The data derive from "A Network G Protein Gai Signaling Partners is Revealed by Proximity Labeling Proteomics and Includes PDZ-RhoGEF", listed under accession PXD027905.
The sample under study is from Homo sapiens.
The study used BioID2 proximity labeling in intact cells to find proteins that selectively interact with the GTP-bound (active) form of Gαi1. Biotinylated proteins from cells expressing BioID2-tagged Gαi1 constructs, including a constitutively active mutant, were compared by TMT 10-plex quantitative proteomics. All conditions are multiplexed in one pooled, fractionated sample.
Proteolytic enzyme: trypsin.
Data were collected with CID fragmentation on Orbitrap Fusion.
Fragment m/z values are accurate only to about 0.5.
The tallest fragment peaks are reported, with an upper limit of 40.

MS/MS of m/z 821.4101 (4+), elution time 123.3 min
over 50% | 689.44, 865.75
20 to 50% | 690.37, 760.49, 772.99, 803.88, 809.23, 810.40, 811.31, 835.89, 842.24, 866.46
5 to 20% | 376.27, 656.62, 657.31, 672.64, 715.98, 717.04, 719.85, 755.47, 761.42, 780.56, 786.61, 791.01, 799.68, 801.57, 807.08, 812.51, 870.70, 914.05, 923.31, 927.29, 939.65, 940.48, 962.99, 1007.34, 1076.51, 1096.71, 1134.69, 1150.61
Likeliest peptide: (tmt)-FELC(cam)WPAHC(cam)LTVTPQHGC(cam)VAPESK(tmt) (confidence 99%)
Elemental formula: C140[13C]8H226N36[15N]2O40S3
Theoretical neutral mass: 3281.6190 Da
Precursor error: -2.3 ppm
Share of listed intensity explained: 44%
Observed mass: 3281.611 Da
What each peak is:
- y1, 376.27
- y4, 689.44
- y5, 760.49
- y8, 1076.51
- y11 2+, 719.85
- y14 2+, 870.70
- y15 2+, 927.29
- y16 2+, 1007.34
- b9 2+, 715.98
- b13 2+, 923.31
- b17 3+, 755.47
- b20 3+, 865.75
- b13-H2O 2+, 914.05
- y4 13C, 690.37